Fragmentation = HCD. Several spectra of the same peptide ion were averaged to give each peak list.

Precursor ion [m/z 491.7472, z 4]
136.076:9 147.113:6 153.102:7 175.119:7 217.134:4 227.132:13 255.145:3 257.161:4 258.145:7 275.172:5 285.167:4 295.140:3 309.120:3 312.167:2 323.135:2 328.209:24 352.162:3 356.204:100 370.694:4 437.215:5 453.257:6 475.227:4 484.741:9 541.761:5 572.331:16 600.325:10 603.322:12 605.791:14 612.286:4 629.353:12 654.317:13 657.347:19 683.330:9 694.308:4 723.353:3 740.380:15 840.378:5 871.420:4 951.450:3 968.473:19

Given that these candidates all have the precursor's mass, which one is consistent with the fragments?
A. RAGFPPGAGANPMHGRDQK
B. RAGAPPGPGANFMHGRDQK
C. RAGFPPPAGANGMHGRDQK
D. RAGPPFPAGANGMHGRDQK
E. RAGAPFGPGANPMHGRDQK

E
b and y ions matched: 12 for A, 11 for B, 8 for C, 8 for D and 17 for E.

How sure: near certain
Assignments: y(1) at 147.113; b(5)++ at 227.132; y(2)-H2O at 257.161; y(2)-NH3 at 258.145; y(2) at 275.172; b(3) at 285.167; a(4) at 328.209; b(4) at 356.204; y(6)++ at 370.694; PGANP internal at 437.215; b(5) at 453.257; y(8)++ at 484.741; y(9)++ at 541.761; a(6) at 572.331; b(6) at 600.325; y(5) at 603.322; y(11)++ at 605.791; a(7) at 629.353; y(12)++ at 654.317; b(7) at 657.347; PMHGRD internal at 694.308; y(6)-NH3 at 723.353; y(6) at 740.380; y(7) at 871.420; y(8)-NH3 at 951.450; y(8) at 968.473